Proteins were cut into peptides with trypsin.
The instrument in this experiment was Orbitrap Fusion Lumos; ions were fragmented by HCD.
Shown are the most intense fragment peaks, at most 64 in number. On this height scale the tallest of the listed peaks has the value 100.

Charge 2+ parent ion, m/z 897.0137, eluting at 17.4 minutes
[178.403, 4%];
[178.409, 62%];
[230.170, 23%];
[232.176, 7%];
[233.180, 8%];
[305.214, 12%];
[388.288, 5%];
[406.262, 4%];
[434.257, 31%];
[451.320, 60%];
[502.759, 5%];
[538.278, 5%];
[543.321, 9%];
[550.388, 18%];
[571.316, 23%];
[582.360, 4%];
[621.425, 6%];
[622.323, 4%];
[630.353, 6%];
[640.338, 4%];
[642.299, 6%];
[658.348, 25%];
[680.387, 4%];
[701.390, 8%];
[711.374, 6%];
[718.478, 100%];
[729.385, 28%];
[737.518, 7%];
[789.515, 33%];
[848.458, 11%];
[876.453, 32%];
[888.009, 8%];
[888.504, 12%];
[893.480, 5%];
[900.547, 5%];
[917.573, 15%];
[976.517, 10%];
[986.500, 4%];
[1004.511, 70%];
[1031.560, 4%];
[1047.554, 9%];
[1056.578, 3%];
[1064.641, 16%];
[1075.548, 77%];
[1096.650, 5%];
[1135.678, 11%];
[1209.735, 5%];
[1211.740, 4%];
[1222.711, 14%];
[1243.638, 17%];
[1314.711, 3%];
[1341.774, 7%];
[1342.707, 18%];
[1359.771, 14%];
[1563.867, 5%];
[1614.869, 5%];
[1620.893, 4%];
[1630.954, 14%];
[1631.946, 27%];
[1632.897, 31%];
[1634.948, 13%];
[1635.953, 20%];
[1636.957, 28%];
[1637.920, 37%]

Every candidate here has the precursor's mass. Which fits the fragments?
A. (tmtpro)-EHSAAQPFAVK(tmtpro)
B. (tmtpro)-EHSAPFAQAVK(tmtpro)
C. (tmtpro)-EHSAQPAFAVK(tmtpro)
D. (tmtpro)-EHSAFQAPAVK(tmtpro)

D
Counting the matched b and y ions gives 15 for A, 15 for B, 15 for C and 23 for D.

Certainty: near certain, 99%
Ion assignments: y1 = 451.320 | y2 = 550.388 | y3 = 621.425 | y4 = 718.478 | y5 = 789.515 | y6 = 917.573 | y7 = 1064.641 | y8 = 1135.678 | y9 = 1222.711 | y10 = 1359.771 | y10++ = 680.387 | b1 = 434.257 | b2 = 571.316 | b3 = 658.348 | b4 = 729.385 | b5 = 876.453 | b6 = 1004.511 | b6++ = 502.759 | b7 = 1075.548 | b7++ = 538.278 | b9 = 1243.638 | b9++ = 622.323 | b10 = 1342.707 | y6-NH3 = 900.547 | b3-H2O = 640.338 | b4-H2O = 711.374 | b6-H2O = 986.500 | a1 = 406.262 | a2 = 543.321 | a3 = 630.353 | a4 = 701.390 | a5 = 848.458 | a6 = 976.517 | a7 = 1047.554 | a10 = 1314.711 | precursor-H2O++ = 888.009 | precursor-NH3++ = 888.504 | tag ion = 305.214